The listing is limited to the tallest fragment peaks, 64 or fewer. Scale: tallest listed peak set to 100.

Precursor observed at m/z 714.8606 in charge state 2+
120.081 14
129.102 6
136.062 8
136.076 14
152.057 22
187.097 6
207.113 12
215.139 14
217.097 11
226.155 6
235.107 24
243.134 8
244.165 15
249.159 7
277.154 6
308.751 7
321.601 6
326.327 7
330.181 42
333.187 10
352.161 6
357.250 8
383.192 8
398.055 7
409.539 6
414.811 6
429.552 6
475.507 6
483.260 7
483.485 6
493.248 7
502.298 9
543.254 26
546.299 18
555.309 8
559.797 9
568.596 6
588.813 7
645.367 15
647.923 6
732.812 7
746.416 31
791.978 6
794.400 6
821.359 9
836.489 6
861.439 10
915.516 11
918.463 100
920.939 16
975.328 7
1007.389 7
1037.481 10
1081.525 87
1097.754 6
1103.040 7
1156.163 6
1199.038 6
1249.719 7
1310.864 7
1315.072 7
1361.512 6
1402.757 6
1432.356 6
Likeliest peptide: FSIYGDTVNVASR
Match probability: 99%
Mass error: +1.5 ppm
Explained intensity: 51%
Backbone bonds with an ion: 8 of 12
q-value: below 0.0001
From protein: guanylate cyclase (CHLRE_16g649050v5, A0A2K3CSP9)
Organism: Chlamydomonas reinhardtii
Observed mass: 1427.707 Da
Matched peaks:
imm(F)	120.081
imm(Y)	136.076
a(2)	207.113
b(2)-H2O	217.097
b(2)	235.107
int. IY-CO	249.159
int. IY	277.154
b(3)-H2O	330.181
y(3)	333.187
b(4)-H2O	493.248
y(5)	546.299
y(6)	645.367
y(7)	746.416
y(8)	861.439
y(9)	918.463
y(10)	1081.525

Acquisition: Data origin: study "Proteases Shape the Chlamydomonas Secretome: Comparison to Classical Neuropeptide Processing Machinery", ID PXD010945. The sample comes from Chlamydomonas reinhardtii. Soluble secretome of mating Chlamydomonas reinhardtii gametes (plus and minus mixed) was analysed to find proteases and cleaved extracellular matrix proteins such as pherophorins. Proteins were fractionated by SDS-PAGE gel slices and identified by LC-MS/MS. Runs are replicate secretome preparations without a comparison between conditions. Sample conditions: material: soluble secretome of mating gametes; extract: SDS-PAGE gel slice, tryptic digest. Protein digestion was performed with trypsin. The experiment used Orbitrap Fusion as its mass spectrometer.